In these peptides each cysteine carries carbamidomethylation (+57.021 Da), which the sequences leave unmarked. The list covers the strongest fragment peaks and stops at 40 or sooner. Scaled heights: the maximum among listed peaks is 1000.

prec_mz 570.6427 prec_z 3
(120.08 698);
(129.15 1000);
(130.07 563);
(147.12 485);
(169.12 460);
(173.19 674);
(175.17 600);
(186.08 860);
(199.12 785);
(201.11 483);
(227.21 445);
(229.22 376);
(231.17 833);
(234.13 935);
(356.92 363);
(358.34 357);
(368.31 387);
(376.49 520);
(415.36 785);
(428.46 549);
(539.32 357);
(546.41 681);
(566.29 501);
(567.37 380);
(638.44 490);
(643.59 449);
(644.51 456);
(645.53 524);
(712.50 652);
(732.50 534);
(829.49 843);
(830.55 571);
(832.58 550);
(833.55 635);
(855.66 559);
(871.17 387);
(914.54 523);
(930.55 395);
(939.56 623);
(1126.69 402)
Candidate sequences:
  NFGKHPVTPWGIQTK | moderate
  NFGKHPVTPWGLQTK | very low
Peaks accounted for, taking the likeliest candidate: 120.08: immonium F | 129.15: y1-H2O | 147.12: y1 | 234.13: a2 | 376.49: y3 | 415.36: y7++ | 546.41: y5 | 732.50: y6 | 829.49: y7 | 830.55: y7 iso1 | 930.55: y8 | 1126.69: y10

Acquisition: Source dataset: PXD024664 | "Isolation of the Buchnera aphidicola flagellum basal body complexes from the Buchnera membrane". This one is from Buchnera aphidicola str. APS (Acyrthosiphon pisum). The sample: strain: APS (symbiont of Acyrthosiphon pisum); material: Buchnera cells isolated from pea aphids; host: Acyrthosiphon pisum line LSR1, 4th instar. Peptides were generated by digestion with trypsin. Recorded on Orbitrap Fusion. Expect fragment mass errors of up to 0.5 m/z.